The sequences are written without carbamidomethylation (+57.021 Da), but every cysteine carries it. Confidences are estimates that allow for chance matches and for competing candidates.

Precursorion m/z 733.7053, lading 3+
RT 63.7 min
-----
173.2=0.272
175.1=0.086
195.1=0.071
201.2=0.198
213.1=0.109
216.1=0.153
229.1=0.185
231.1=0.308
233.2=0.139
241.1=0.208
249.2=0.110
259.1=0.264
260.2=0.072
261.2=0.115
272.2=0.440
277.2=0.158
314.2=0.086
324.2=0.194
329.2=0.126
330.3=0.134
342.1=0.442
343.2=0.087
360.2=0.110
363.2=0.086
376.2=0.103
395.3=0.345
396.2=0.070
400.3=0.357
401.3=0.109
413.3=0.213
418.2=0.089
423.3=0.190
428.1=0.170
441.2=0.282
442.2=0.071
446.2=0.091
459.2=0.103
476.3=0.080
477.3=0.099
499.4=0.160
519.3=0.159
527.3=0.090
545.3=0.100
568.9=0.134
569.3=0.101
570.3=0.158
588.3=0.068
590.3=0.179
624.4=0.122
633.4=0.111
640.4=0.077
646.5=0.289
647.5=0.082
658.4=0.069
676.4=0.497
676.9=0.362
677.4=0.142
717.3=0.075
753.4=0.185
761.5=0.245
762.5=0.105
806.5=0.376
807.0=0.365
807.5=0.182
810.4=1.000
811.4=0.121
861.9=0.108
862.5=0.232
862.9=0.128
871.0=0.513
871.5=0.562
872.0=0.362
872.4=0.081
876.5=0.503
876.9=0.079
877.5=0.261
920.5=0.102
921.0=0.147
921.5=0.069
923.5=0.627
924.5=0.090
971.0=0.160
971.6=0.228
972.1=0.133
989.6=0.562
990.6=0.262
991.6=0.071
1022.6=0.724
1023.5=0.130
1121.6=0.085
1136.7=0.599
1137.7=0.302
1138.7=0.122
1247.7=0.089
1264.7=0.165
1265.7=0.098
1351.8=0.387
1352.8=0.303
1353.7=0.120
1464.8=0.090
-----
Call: EETVEFLSQFIDDFVKPR
Certainty: 0.99
Chemical formula: C101H151N23O32
Calculated mass: 2198.0895 Da
Precursor mass error: +2.1 ppm
Explained intensity: 42%
Bond coverage: 16 of 17
Protein: Uncharacterized protein (Nmar_0067, A9A558)
Protein positions: 900-917
Species: Nitrosopumilus maritimus
Precursor neutral mass: 2198.094 Da
Order not shown by the fragments: none
Assignments:
175.1: y1
231.1: a2
241.1: b2-H2O
259.1: b2
272.2: y2
360.2: b3
400.3: y3
401.3: y3 isotope
441.2: b4-H2O
442.2: b4-H2O isotope
459.2: b4
499.4: y4
568.9: y9++
570.3: b5-H2O
588.3: b5
646.5: y5
647.5: y5 isotope
676.4: y11++
717.3: b6-H2O
761.5: y6
762.5: y6 isotope
806.5: y13++
871.0: y14++
876.5: y7
920.5: y15++
971.0: y16++
989.6: y8
990.6: y8 isotope
1136.7: y9
1137.7: y9 isotope
1247.7: y10-NH3
1264.7: y10
1265.7: y10 isotope
1351.8: y11
1352.8: y11 isotope
1464.8: y12

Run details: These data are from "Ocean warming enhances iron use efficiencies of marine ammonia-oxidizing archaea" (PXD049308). The sample material stems from Nitrosopumilus maritimus SCM1. Sample details: strain: SCM1; material: whole cells; medium: trace metal clean medium with 1 mM ammonia. Digested with trypsin. The experiment used Orbitrap Fusion as its mass spectrometer. MS2 resolution: low (0.5 m/z tolerance).